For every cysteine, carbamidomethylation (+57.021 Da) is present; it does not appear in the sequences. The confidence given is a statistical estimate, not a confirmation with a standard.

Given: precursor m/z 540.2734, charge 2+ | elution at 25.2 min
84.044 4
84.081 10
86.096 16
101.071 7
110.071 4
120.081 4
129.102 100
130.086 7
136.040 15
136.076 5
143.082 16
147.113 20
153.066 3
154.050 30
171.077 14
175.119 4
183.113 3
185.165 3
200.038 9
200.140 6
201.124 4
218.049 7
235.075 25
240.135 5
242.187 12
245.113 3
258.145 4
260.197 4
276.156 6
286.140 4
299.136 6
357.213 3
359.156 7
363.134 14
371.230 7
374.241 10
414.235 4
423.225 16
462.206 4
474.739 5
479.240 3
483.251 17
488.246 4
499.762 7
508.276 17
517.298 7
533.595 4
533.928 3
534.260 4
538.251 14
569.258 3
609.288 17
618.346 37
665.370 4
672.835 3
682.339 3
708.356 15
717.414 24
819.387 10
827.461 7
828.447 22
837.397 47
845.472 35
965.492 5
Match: SM[+15.9949]QVTE[+14.0157]NIK
Conf.: 90%
Calculated monoisotopic mass: 1078.5329 Da
Error: -0.6 ppm
Share of listed intensity explained: 57%
Bond coverage: 7 of 8
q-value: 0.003
Protein's organism: Prevotella intermedia
Measured neutral mass: 1078.532 Da
Marked peaks:
84.044 4 Imm-Q-17
84.081 10 Imm-K-17
86.096 16 Imm-L/I
101.071 7 Imm-Q
110.071 4 n/a
120.081 4 n/a
129.102 100 y1-18
130.086 7 y1-17
136.040 15 n/a
136.076 5 n/a
143.082 16 n/a
147.113 20 y1
153.066 3 n/a
154.050 30 n/a
171.077 14 b2-64
175.119 4 n/a
183.113 3 n/a
185.165 3 n/a
200.038 9 n/a
200.140 6 n/a
201.124 4 n/a
218.049 7 n/a
235.075 25 b2
240.135 5 n/a
242.187 12 y2-18
245.113 3 n/a
258.145 4 n/a
260.197 4 y2
276.156 6 n/a
286.140 4 n/a
299.136 6 b3-64
357.213 3 y3-17
359.156 7 internal TE[+14.0157]N
363.134 14 b3
371.230 7 n/a
374.241 10 y3
414.235 4 y7-18(2+)
423.225 16 n/a
462.206 4 b4
474.739 5 n/a
479.240 3 n/a
483.251 17 n/a
488.246 4 y8-17(2+)
499.762 7 n/a
508.276 17 precursor-64(2+)
517.298 7 y4
533.595 4 n/a
533.928 3 n/a
534.260 4 n/a
538.251 14 n/a
569.258 3 n/a
609.288 17 n/a
618.346 37 y5
665.370 4 n/a
672.835 3 n/a
682.339 3 n/a
708.356 15 n/a
717.414 24 y6
819.387 10 n/a
827.461 7 y7-18
828.447 22 y7-17
837.397 47 n/a
845.472 35 y7
965.492 5 n/a

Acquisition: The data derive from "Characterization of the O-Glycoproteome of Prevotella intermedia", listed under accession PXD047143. Taxon: Prevotella intermedia ATCC 25611 = DSM 20706. Recorded for this sample: strain: ATCC 25611. The proteins were cleaved with trypsin. Source instrument: Orbitrap Fusion Lumos.